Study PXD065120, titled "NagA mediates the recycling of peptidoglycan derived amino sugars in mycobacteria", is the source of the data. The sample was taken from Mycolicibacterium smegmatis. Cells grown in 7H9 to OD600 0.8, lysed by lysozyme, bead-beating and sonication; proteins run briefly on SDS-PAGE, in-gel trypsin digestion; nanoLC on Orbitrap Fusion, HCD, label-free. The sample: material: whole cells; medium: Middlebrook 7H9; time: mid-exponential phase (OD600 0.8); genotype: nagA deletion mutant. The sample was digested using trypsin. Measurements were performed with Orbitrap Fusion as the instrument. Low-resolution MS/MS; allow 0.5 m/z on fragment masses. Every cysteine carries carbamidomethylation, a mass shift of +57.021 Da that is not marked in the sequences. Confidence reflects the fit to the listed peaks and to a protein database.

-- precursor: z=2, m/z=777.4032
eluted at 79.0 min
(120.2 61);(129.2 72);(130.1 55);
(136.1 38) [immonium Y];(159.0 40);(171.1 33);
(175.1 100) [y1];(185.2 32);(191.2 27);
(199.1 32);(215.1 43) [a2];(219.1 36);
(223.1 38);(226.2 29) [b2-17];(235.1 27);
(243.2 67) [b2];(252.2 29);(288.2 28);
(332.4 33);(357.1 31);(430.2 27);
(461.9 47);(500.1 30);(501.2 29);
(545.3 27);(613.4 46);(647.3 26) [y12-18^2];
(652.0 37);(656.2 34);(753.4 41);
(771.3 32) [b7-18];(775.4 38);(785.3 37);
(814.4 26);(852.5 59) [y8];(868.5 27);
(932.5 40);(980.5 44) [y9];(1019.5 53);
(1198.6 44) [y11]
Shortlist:
- LEISMQSAGVYLSR 0.90
PTMs: none; Chemical formula: C67H112N18O22S; Error: -0.1 ppm; Intensity explained: 30%; Bonds covered: 5 of 13; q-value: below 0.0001; Precursor neutral mass: 1552.792 Da; Residues whose order the peaks leave open: L1-E2, S4-M5, S7-S13